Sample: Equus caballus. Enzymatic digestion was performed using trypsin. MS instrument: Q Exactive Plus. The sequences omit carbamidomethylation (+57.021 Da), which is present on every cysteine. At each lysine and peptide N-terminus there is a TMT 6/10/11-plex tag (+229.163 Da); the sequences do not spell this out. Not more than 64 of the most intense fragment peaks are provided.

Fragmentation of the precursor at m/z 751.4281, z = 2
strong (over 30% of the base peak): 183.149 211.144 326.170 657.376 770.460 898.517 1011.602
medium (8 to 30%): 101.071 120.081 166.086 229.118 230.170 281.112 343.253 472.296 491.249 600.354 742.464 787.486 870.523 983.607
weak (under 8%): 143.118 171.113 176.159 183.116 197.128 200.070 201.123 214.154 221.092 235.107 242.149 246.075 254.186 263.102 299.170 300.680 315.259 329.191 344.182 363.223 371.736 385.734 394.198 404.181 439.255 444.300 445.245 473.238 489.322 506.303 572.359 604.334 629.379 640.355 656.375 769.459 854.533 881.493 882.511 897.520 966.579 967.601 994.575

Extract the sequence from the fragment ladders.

The precursor at m/z 751.4281 with charge 2+ has a neutral mass of 1500.842 Da.

y series, C-terminal end first, starting from the mass of water plus a proton (19.018):
y1 166.086: +147.068 = F
y2 281.112: +115.026 = D
y3 394.198: +113.086 = L/I
y4 491.249: +97.051 = P
y5 604.334: +113.085 = L/I
From the final y ion to the full peptide (MH+): 897.51 = residues not identified by this step

b ladder, read from the N-terminal end, beginning with a proton (1.007):
b1 343.253: +342.246 = L/I with the terminal +229.16
b2 472.296: +129.043 = E
b3 600.354: +128.058 = Q
b4 657.376: +57.022 = G
b5 770.460: +113.084 = L/I
b6 898.517: +128.057 = Q
b7 1011.602: +113.085 = L/I

It matches LEQGIQLPLDF, which is 1500.839 Da by calculation. The ladders do not distinguish L from I.

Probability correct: 99%
Fragment assignments:
b6	898.517
int. LP-CO	183.149
b4	657.376
int. PLD	326.170
b5	770.460
int. LP	211.144
b7	1011.602
y4	491.249
a5	742.464
b2	472.296
b3	600.354
a6	870.523
imm. Q	101.071
y2	281.112
y1	166.086
cleaved tag	230.170
b1	343.253
imm. F	120.081
int. LD	229.118
a7	983.607
a1	315.259
int. LPLD	439.255
int. GI-CO	143.118
int. IQ	242.149
y3	394.198
int. IQ-CO	214.154
a2	444.300
y2-H2O	263.102
a3	572.359
y5	604.334
int. LD-CO	201.123
a4	629.379
b6-NH3	881.493
b4-NH3	640.355
int. QGI	299.170
int. GI	171.113
y4-H2O	473.238
b7-NH3	994.575